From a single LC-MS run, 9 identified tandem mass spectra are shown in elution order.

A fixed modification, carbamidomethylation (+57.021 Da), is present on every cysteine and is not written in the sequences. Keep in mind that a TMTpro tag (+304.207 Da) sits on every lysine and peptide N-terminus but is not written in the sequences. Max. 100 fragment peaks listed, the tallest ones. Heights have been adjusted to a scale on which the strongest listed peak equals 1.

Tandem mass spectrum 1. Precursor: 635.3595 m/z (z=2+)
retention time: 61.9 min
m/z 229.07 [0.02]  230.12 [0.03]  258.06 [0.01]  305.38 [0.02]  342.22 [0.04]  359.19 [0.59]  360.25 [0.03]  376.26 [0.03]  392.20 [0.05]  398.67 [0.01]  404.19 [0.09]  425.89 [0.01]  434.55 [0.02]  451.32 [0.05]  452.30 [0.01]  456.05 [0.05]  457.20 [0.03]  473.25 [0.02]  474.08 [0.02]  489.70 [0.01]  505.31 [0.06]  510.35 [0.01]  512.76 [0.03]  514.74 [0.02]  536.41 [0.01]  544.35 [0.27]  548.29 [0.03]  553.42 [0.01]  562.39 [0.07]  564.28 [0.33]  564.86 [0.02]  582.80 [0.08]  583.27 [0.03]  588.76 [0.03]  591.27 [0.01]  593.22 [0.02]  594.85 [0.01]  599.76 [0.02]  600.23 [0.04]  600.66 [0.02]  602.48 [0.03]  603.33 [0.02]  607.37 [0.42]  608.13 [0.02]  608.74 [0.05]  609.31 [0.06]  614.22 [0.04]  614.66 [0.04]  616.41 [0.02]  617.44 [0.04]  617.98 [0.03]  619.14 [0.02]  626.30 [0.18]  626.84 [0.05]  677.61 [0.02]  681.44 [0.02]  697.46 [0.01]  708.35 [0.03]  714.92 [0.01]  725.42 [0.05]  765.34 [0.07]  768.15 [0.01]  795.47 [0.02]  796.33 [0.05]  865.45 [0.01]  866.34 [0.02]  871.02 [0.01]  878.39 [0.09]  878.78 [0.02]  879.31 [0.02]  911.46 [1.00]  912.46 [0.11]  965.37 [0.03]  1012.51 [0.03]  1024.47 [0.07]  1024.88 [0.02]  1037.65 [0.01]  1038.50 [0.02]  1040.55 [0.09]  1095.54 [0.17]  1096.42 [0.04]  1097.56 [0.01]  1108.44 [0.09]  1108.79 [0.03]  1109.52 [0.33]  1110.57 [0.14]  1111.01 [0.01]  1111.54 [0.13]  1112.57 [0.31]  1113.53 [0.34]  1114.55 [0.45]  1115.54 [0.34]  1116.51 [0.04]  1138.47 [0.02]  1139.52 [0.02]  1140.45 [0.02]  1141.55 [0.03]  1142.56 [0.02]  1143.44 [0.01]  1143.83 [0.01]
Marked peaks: 359.19 y3+ +LAR, 708.35 y6+ +YAD, 765.34 y7+ +G, 878.39 y8+ +L, 392.20 b1+ +S, 505.31 b2+ +L, 562.39 b3+ +G, 725.42 b4+ +Y, 796.33 b5+ +A, 911.46 b6+ +D, 1024.47 b7+ +L, 1095.54 b8+ +A, 342.22 y3-NH3+, 544.35 b3-H2O+, 626.30 precursor-H2O++, 360.25 y3+ 13C, 912.46 b6+ 13C, 1096.42 b8+ 13C
ID: SLGYADLAR
Confidence in the match: very high, 99%
Not ruled out: -
Mods: only the fixed ones; Share of listed intensity explained: 39%; Neutral mass: 1268.704 Da

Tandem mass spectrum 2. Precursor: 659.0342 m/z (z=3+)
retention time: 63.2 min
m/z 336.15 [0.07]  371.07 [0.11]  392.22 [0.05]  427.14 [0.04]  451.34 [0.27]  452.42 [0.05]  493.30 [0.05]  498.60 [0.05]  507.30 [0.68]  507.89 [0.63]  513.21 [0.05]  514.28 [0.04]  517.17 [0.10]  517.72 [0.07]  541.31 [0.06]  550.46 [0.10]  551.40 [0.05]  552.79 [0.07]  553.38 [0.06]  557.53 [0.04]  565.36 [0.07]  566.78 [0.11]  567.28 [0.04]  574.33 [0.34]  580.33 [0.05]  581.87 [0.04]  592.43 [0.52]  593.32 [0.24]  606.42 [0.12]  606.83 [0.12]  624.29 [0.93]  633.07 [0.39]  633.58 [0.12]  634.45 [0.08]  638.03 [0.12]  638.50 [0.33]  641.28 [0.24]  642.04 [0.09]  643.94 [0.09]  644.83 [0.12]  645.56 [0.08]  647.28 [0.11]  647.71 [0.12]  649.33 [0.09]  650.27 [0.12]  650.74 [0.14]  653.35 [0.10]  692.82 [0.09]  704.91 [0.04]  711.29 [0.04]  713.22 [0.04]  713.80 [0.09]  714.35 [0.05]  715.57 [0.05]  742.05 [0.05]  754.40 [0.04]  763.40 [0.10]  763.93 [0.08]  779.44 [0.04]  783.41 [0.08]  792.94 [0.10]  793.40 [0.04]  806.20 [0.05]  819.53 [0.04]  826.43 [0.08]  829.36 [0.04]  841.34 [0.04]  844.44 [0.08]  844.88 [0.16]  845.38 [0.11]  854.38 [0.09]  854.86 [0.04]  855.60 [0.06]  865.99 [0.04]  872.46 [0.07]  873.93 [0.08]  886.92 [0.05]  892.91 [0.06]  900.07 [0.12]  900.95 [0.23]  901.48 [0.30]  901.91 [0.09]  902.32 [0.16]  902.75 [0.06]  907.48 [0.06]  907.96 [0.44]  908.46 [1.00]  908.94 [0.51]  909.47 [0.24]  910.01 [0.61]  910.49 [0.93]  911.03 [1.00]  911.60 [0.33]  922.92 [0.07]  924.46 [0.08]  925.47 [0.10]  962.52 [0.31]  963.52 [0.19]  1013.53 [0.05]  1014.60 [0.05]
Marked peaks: 1013.53 y9+, 507.30 y9++, 742.05 y14++, 392.22 b1+ +S, 493.30 b2+ +T, 592.43 b3+ +V, 962.52 b7+, 844.44 b14++, 901.48 b15++ +I, 574.33 b3-H2O+, 643.94 y12++ or b11-H2O++, 593.32 b3+ 13C, 963.52 b7+ 13C
ID: STVPSADAAAELNRIR
Confidence in the match: very high, 99%
Not ruled out: -
Mods: only the fixed ones; Share of listed intensity explained: 18%; Neutral mass: 1974.081 Da

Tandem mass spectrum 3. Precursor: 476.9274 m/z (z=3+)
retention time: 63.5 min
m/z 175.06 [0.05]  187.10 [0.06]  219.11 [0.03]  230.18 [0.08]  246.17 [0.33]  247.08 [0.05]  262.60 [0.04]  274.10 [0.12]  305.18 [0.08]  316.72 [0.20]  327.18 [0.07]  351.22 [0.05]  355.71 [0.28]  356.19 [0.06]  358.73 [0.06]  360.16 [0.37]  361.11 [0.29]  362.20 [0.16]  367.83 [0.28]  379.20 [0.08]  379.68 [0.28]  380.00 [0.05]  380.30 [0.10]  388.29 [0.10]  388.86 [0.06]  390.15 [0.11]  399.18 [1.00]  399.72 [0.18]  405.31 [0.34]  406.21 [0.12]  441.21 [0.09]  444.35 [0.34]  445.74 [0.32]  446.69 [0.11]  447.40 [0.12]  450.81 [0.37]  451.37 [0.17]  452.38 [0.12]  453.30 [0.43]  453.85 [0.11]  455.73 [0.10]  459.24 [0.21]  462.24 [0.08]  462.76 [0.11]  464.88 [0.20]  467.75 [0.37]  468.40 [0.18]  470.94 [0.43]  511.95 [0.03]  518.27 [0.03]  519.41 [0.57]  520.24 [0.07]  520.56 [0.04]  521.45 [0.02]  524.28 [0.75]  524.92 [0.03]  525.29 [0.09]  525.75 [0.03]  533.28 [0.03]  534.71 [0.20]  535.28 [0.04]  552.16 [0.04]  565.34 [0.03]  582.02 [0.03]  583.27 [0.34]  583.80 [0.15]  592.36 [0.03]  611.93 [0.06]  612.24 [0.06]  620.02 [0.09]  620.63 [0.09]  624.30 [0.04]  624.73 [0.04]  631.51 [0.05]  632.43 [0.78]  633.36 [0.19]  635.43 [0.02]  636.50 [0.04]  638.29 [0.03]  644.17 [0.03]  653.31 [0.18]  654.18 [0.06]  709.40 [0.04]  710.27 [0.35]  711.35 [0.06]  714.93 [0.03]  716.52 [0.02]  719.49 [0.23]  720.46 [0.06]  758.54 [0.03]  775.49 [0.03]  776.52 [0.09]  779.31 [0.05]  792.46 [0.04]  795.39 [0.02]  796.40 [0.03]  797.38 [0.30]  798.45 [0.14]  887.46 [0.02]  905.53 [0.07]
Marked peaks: 175.06 y1+ +R, 246.17 y2+ +A, 524.28 y4+ +YD, 653.31 y5+ +E, 327.18 y5++, 710.27 y6+ +G, 355.71 y6++, 797.38 y7+ +S, 399.18 y7++, 455.73 y8++ +L, 519.41 b2+ +TL, 632.43 b3+ +L, 719.49 b4+ +S, 776.52 b5+ +G, 905.53 b6+ +E, 453.30 b6++, 592.36 b8++ +YD, 758.54 b5-H2O+, 444.35 b6-H2O++, 470.94 precursor-H2O+++, 520.24 b2+ 13C, 633.36 b3+ 13C, 654.18 y5+ 13C, 711.35 y6+ 13C, 720.46 b4+ 13C, 798.45 y7+ 13C
ID: TLLSGEYDAR
Confidence in the match: very high, 99%
Not ruled out: -
Mods: only the fixed ones; Share of listed intensity explained: 47%; Neutral mass: 1427.760 Da

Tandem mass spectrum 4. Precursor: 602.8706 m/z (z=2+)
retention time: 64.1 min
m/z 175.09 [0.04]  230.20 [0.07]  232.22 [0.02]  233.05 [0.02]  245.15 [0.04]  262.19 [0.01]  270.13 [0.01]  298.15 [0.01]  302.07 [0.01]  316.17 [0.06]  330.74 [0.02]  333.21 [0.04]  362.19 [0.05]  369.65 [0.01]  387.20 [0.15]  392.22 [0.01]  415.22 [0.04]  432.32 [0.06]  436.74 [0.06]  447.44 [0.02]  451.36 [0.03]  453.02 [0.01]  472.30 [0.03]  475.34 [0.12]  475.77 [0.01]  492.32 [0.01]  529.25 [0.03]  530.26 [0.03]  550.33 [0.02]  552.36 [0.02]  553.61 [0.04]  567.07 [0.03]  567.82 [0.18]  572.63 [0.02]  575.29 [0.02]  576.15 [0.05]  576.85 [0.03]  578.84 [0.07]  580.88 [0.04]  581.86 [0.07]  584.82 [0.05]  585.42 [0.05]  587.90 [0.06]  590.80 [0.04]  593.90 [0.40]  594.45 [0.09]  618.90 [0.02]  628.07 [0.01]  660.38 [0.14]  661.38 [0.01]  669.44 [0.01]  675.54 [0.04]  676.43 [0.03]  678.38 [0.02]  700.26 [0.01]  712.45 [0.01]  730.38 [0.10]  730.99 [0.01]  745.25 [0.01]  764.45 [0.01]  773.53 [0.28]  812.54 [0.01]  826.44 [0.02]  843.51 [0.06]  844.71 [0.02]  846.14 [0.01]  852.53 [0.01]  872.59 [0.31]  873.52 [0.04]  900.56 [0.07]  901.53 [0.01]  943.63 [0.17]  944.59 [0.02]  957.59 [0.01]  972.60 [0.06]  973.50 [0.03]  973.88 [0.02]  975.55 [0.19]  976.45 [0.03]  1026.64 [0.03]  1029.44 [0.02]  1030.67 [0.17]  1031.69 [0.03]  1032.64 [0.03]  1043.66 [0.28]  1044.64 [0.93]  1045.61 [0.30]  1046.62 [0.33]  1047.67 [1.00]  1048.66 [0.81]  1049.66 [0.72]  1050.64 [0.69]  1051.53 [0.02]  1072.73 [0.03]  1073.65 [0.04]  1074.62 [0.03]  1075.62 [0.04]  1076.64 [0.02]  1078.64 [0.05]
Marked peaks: 175.09 y1+ +R, 262.19 y2+ +S, 333.21 y3+ +A, 432.32 y4+ +V, 730.38 y7+ +QGL, 843.51 y8+ +L, 362.19 b1+ +G, 475.34 b2+ +L, 660.38 b4+ +QG, 773.53 b5+ +L, 872.59 b6+ +V, 943.63 b7+ +A, 1030.67 b8+ +S, 245.15 y2-NH3+, 316.17 y3-NH3+, 415.22 y4-NH3+, 447.44 a2+, 593.90 precursor-H2O++, 661.38 b4+ 13C, 844.71 y8+ 13C, 873.52 b6+ 13C, 944.59 b7+ 13C, 1031.69 b8+ 13C
ID: GLQGLVASR
Confidence in the match: very high, 99%
Not ruled out: -
Mods: only the fixed ones; Share of listed intensity explained: 23%; Neutral mass: 1203.727 Da

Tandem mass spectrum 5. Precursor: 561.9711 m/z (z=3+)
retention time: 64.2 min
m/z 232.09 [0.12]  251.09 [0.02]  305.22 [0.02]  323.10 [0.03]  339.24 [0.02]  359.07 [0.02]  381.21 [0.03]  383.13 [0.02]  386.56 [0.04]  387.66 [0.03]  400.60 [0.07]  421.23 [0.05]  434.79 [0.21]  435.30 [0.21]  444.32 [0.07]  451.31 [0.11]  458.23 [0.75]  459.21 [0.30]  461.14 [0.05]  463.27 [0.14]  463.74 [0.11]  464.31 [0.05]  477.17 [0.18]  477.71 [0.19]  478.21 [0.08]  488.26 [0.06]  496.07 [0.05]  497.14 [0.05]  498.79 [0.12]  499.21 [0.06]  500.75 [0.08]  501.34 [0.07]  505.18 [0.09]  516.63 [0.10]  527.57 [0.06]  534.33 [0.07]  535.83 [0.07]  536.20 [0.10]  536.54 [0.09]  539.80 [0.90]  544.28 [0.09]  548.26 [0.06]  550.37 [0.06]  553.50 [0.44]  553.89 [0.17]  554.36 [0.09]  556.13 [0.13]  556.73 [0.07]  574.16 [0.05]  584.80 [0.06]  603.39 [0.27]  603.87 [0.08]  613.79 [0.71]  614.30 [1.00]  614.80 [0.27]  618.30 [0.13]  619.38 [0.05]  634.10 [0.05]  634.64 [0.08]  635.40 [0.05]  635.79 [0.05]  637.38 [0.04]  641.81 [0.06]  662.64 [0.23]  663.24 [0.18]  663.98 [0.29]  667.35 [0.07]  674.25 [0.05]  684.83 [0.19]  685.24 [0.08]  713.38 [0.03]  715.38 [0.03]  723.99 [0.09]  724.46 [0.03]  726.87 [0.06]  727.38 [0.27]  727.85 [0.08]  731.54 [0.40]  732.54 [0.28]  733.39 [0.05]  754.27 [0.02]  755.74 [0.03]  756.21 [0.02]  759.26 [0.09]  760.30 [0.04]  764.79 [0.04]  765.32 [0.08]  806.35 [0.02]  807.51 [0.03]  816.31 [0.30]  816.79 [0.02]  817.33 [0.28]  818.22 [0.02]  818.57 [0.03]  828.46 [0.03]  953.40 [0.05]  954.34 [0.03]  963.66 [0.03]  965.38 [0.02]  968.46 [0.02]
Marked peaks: 232.09 y2+ +GR, 458.23 y4+ +PE, 759.26 y7+ +ADD, 816.31 y8+ +G, 953.40 y9+ +H, 477.71 y9++, 505.18 b2+ +IS, 618.30 b3+ +L, 731.54 b4+ +L, 434.79 b5++ +H, 463.27 b6++ +G, 498.79 b7++ +A, 614.30 b9++ +DD, 662.64 b10++ +P, 727.38 b11++ +E, 459.21 y4+ 13C, 619.38 b3+ 13C, 760.30 y7+ 13C, 954.34 y9+ 13C
ID: ISLLHGADDPEGR
Confidence in the match: very high, 99%
Not ruled out: -
Mods: only the fixed ones; Share of listed intensity explained: 36%; Neutral mass: 1682.891 Da

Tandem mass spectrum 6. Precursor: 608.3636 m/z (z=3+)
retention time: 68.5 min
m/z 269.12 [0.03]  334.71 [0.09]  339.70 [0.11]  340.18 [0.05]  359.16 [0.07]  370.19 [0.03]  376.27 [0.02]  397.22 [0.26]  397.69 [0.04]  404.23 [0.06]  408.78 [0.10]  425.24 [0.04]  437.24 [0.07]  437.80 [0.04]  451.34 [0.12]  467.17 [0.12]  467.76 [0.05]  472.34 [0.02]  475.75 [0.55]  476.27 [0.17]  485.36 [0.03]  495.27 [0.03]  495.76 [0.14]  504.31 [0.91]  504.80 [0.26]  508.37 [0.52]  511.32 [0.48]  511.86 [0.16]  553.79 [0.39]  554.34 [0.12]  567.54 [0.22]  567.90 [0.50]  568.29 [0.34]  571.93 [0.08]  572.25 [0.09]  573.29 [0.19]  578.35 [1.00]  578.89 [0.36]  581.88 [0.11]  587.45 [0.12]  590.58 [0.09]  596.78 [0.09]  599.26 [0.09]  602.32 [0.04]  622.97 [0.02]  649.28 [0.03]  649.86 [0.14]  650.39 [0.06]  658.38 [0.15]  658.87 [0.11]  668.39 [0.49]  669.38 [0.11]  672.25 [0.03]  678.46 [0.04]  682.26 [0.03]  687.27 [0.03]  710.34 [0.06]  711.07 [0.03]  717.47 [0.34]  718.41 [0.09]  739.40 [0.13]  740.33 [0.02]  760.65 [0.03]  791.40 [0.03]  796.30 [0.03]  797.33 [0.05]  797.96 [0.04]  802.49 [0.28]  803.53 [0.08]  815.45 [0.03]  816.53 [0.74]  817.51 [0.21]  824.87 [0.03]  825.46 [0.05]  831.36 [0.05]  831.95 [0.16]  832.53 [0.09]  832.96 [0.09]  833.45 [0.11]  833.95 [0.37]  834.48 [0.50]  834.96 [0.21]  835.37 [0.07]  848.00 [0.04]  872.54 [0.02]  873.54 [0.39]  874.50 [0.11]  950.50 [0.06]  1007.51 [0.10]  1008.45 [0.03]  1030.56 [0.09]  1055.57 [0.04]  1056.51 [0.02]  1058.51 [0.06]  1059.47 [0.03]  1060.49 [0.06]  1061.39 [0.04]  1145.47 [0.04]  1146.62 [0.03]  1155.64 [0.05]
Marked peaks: 451.34 y1+ +K, 508.37 y2+ +G, 668.39 y3+ +C, 334.71 y3++, 739.40 y4+ +A, 950.50 y6+ +PN, 475.75 y6++, 1007.51 y7+ +G, 504.31 y7++, 553.79 y8++ +V, 710.34 y11++ +TVI, 404.23 b1+ +V, 717.47 b4+ +TVI, 816.53 b5+ +V, 873.54 b6+ +G, 437.24 b6++, 1155.64 b9+ +PNA, 578.35 b9++, 658.38 b10++ +C, 650.39 y3-H2O+, 376.27 a1+, 669.38 y3+ 13C, 718.41 b4+ 13C, 740.33 y4+ 13C, 817.51 b5+ 13C, 874.50 b6+ 13C, 1008.45 y7+ 13C
ID: VTVIVGPNACGK
Confidence in the match: very high, 99%
Not ruled out: -
Mods: only the fixed ones; Share of listed intensity explained: 46%; Neutral mass: 1822.069 Da

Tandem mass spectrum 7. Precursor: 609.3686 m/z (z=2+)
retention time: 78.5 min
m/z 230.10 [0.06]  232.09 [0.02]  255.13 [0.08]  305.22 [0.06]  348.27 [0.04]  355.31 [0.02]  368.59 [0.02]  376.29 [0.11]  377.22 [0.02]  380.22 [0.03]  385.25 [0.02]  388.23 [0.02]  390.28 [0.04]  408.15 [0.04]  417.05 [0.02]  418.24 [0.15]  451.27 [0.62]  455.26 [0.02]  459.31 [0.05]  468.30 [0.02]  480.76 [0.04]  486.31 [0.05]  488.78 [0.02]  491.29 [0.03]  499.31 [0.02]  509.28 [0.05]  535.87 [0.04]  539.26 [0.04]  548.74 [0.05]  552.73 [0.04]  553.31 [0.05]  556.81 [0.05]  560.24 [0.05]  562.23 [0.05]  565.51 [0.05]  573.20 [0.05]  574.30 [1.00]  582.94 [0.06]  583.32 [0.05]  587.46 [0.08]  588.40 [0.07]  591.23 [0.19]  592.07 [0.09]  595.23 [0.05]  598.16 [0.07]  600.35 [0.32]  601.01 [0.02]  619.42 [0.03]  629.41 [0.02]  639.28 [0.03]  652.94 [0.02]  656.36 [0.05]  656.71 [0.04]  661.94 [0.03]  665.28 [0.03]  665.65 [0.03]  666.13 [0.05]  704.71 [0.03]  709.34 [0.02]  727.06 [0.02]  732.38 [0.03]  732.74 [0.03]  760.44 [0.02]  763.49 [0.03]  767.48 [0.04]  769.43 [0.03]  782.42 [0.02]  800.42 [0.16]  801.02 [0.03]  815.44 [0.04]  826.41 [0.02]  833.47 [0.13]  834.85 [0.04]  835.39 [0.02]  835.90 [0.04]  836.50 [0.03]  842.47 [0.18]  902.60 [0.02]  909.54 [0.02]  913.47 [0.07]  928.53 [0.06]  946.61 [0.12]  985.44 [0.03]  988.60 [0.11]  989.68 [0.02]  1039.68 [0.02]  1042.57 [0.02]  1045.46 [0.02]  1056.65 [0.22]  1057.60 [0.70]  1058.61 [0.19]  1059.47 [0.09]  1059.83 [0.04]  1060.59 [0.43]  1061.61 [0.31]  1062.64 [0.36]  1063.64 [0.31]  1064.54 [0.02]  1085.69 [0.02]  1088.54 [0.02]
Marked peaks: 385.25 y3+ +LPR, 486.31 y4+ +T, 656.36 y6+ +GL, 842.47 y7+ +W, 376.29 b1+ +A, 562.23 b2+ +W, 619.42 b3+ +G, 732.38 b4+ +L, 833.47 b5+ +T, 946.61 b6+ +L, 255.13 y2-NH3+, 815.44 b5-H2O+, 928.53 b6-H2O+, 348.27 a1+, 591.23 a3+, 600.35 precursor-H2O++, 377.22 b1+ 13C
ID: AWGLTLPR
Confidence in the match: high, 90%
Not ruled out: -
Mods: only the fixed ones; Share of listed intensity explained: 17%; Neutral mass: 1216.723 Da

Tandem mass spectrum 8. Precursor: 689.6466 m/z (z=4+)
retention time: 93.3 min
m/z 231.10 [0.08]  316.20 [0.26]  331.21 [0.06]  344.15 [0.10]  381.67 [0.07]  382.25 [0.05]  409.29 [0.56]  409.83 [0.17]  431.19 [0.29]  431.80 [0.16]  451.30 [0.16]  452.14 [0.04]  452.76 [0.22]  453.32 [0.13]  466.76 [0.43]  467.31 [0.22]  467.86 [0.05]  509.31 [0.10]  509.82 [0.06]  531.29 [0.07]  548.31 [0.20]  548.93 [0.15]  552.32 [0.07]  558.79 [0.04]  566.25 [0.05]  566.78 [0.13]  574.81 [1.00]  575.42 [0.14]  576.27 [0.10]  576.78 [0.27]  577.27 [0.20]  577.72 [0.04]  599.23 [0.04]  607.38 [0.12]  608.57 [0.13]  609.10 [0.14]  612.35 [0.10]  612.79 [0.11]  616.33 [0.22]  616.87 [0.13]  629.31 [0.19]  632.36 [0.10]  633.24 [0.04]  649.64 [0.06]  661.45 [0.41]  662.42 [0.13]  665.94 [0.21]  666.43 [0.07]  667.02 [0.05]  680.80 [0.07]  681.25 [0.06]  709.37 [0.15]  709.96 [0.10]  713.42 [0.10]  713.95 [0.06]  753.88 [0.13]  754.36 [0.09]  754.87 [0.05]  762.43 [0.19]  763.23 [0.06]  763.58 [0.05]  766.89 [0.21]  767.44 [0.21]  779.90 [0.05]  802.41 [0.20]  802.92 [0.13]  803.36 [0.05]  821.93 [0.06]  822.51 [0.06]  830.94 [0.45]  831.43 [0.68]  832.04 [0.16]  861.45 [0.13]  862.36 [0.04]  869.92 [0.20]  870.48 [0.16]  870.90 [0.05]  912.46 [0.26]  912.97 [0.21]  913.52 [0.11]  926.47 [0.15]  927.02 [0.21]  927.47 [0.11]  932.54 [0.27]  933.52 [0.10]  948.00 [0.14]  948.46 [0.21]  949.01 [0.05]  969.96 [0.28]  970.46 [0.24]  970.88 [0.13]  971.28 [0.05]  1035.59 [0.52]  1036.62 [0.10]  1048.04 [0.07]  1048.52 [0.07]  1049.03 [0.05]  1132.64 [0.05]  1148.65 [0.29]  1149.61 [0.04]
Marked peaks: 451.30 y1+ +K, 661.45 y3+ +PL, 331.21 y3++, 409.29 y4++ +R, 709.37 y10++, 766.89 y11++ +D, 802.41 y12++ +A, 831.43 y13++ +G, 912.46 y14++ +Y, 948.00 y15++ +A, 762.43 b4+, 861.45 b5+ +V, 932.54 b6+ +A, 466.76 b6++, 713.42 b11++, 869.92 b14++ +VDV, 926.47 b15++ +L, 969.96 b16++ +S, 1048.04 b17++ +R, 452.14 y1+ 13C, 662.42 y3+ 13C, 862.36 b5+ 13C, 933.52 b6+ 13C
ID: TVAWVAYGADSVDVLSRPLK
Confidence in the match: very high, 99%
Not ruled out: -
Mods: only the fixed ones; Share of listed intensity explained: 32%; Neutral mass: 2754.557 Da

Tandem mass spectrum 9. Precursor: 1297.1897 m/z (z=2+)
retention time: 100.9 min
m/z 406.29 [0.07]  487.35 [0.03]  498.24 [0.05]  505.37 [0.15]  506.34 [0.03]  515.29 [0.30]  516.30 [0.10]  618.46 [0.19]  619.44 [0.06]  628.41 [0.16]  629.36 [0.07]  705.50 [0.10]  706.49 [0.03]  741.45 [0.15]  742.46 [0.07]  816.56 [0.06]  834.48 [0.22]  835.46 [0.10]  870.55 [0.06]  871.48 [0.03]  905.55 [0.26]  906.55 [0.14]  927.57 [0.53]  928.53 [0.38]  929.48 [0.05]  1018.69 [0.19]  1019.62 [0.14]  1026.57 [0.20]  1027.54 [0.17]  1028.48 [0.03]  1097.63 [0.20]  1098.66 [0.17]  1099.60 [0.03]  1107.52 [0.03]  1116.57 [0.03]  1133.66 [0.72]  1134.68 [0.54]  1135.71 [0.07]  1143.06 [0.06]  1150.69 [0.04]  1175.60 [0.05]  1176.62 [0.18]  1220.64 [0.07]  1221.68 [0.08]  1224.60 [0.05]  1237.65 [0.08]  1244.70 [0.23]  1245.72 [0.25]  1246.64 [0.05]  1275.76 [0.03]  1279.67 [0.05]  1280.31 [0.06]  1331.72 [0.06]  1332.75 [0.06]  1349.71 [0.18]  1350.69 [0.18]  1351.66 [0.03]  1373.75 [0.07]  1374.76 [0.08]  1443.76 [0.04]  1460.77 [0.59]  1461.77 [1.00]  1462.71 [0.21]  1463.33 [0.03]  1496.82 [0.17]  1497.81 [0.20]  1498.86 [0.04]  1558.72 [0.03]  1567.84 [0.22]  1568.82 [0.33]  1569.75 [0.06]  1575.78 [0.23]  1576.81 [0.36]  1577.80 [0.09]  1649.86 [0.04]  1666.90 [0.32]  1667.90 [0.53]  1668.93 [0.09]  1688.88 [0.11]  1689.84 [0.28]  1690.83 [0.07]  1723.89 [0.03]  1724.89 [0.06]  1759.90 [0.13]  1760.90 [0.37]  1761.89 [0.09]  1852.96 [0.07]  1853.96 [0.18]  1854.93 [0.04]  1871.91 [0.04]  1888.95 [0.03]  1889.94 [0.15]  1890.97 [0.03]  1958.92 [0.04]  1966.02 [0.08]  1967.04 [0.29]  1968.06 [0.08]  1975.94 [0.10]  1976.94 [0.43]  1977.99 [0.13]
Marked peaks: 515.29 y4+, 628.41 y5+ +L, 741.45 y6+ +I, 870.55 y7+ +E, 927.57 y8+ +G, 1026.57 y9+ +V, 1097.63 y10+ +A, 1244.70 y11+ +F, 1373.75 y12+ +E, 1460.77 y13+ +S, 1575.78 y14+ +D, 1688.88 y15+ +L, 1759.90 y16+ +A, 1888.95 y17+ +E, 1975.94 y18+ +S, 406.29 b1+ +T, 505.37 b2+ +V, 618.46 b3+ +L, 705.50 b4+ +S, 834.48 b5+ +E, 905.55 b6+ +A, 1018.69 b7+ +L, 1133.66 b8+ +D, 1220.64 b9+ +S, 1349.71 b10+ +E, 1496.82 b11+ +F, 1567.84 b12+ +A, 1666.90 b13+ +V, 1723.89 b14+ +G, 1852.96 b15+ +E, 1966.02 b16+ +I, 498.24 y4-NH3+, 1443.76 y13-NH3+, 1558.72 y14-NH3+, 1871.91 y17-NH3+, 1958.92 y18-NH3+, 487.35 b2-H2O+, 816.56 b5-H2O+, 1331.72 b10-H2O+, 1649.86 b13-NH3+, 506.34 b2+ 13C, 516.30 y4+ 13C, 619.44 b3+ 13C, 629.36 y5+ 13C, 706.49 b4+ 13C, 742.46 y6+ 13C, 835.46 b5+ 13C, 871.48 y7+ 13C, 906.55 b6+ 13C, 928.53 y8+ 13C, 1019.62 b7+ 13C, 1098.66 y10+ 13C, 1134.68 b8+ 13C, 1350.69 b10+ 13C, 1497.81 b11+ 13C
ID: TVLSEALDSEFAVGEILPNER
Confidence in the match: very high, 99%
Not ruled out: -
Mods: only the fixed ones; Share of listed intensity explained: 57%; Neutral mass: 2592.365 Da

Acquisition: Source organism: Streptomyces formicae. Sample conditions: material: whole-cell biomass; medium: SFM agar; time: 5 days growth. The protease here was trypsin. Fragmentation by CID; spectra measured on Orbitrap Eclipse. MS2 resolution: low (0.5 m/z tolerance).